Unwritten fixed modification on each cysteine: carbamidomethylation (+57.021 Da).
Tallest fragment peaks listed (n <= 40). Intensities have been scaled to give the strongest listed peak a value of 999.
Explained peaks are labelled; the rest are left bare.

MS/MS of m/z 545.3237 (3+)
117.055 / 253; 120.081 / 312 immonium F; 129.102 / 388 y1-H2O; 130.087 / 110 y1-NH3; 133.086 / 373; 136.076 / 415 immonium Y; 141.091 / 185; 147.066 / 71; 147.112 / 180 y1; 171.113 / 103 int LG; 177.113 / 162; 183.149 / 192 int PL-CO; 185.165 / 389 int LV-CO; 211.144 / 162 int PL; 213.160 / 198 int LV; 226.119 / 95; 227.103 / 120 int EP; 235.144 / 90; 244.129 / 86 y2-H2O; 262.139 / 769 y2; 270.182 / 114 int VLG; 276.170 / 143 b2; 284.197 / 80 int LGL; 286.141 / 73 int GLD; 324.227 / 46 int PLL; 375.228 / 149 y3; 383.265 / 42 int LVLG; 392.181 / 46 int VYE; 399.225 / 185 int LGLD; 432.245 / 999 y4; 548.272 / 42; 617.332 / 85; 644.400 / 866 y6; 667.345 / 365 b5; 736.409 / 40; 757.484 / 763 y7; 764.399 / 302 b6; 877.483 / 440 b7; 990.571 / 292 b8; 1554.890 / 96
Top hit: FKVYEPLLVLGLDK - 99%
Modified residues: none
Molecular formula: C80H128N16O20
Theoretical neutral mass: 1632.9491 Da
Precursor mass error: +0.1 ppm
Explained intensity: 85%
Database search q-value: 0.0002
Protein match: 40S ribosomal protein S16 (BJF96_g1881, A0A2J8CCU4)
Residues: 46-59
Protein's organism: Verticillium dahliae
Neutral mass: 1632.949 Da

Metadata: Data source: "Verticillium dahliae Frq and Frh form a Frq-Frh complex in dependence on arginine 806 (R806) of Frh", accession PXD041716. Source species: Verticillium dahliae JR2. Sample conditions: strain: JR2; material: mycelium; medium: simulated xylem medium; time: 2 days; extract: GFP pull-down eluate. The proteins underwent trypsin digestion. The instrument used was Q Exactive HF. Charge deconvolution was applied to those fragments whose charge was readable.